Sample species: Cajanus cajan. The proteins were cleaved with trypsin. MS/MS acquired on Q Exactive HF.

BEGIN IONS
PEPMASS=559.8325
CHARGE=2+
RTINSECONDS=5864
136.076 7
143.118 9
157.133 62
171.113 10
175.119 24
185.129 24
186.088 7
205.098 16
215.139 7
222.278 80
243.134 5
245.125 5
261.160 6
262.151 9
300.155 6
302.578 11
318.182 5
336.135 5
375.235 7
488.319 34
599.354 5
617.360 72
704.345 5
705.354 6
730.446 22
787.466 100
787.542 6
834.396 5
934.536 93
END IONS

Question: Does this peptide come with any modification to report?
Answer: None to report.

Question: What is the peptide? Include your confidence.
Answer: ALFGIELISR
Match probability: 99%

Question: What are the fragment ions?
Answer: 175.12 [y1], 262.15 [y2], 375.24 [y3], 488.32 [y4], 617.36 [y5], 730.45 [y6], 787.47 [y7], 934.54 [y8], 185.13 [b2], 245.13 [y2-17], 599.35 [y5-18], 157.13 [a2], 143.12 [internal GI-28], 171.11 [internal GI], 205.10 [internal FG], 215.14 [internal IE-28], 243.13 [internal IE], 261.16 [internal LF], 300.16 [internal GIE], 318.18 [internal LFG]

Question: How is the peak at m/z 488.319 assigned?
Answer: The ion at m/z 488.319 is y4, corresponding to the last 4 residues (LISR), charge 1+.

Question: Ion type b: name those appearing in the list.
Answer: b2.

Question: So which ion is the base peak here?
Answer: For m/z 787.466, the assignment is y7: the last 7 residues (GIELISR), charge 1+.

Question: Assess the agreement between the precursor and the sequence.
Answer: m/z (calc) = 559.8320; error = +0.8 ppm.